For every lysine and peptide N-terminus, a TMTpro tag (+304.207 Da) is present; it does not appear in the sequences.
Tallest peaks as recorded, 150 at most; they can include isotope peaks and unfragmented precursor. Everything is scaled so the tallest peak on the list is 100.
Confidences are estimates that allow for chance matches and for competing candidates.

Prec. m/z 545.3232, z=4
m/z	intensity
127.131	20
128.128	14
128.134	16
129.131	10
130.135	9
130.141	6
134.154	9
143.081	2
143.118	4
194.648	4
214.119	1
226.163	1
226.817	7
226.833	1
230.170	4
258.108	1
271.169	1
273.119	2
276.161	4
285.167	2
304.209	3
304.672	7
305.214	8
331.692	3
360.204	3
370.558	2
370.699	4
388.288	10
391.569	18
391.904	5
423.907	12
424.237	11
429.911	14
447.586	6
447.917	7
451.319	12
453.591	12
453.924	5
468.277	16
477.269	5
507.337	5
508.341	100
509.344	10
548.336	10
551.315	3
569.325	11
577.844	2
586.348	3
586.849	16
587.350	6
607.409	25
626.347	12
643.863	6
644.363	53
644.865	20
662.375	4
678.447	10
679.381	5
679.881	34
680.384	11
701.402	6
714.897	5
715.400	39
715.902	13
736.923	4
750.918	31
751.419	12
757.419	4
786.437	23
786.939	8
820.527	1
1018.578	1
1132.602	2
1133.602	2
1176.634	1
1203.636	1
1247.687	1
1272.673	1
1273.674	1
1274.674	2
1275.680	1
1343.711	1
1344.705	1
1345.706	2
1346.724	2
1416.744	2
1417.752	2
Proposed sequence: YTGNKDAAAAVGK (confidence 0.99)
Chemical formula: C78[13C]21H163N19[15N]6O28
Monoisotopic mass: 2177.2626 Da
Matched intensity: 74%
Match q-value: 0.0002
Measured neutral mass: 2177.264 Da
Residues whose order the peaks leave open: N4-K5
Matched peaks: y1 +K (451.319) | y1++ (226.163) | y2 +G (508.341) | y3 +V (607.409) | y3++ (304.209) | y4 +A (678.447) | y6 +AA (820.527) | b1 +Y (468.277) | b2 +T (569.325) | b3 +G (626.347) | b5++ +NK (586.849) | b6++ +D (644.363) | b7++ +A (679.881) | b8++ +A (715.400) | b9++ +A (750.918) | b10++ +A (786.437) | b2-H2O (551.315) | b5-H2O++ (577.844) | internal-AA (143.081) | internal-AAA (214.119) | internal-DAA (258.108) | internal-TGN (273.119) | internal-KD (548.336) | internal-NKD (662.375) | intact tag (305.214) | reporter ion (127.131) | reporter ion (128.128) | reporter ion (128.134) | reporter ion (129.131) | reporter ion (130.135) | reporter ion (130.141) | reporter ion (134.154) | y2 isotope (509.344) | b5++ isotope (587.350) | b6++ isotope (644.865) | b7++ isotope (680.384) | b8++ isotope (715.902) | b9++ isotope (751.419) | b10++ isotope (786.939)

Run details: Proteins were subjected to digestion with trypsin. Data acquired on Orbitrap Fusion Lumos.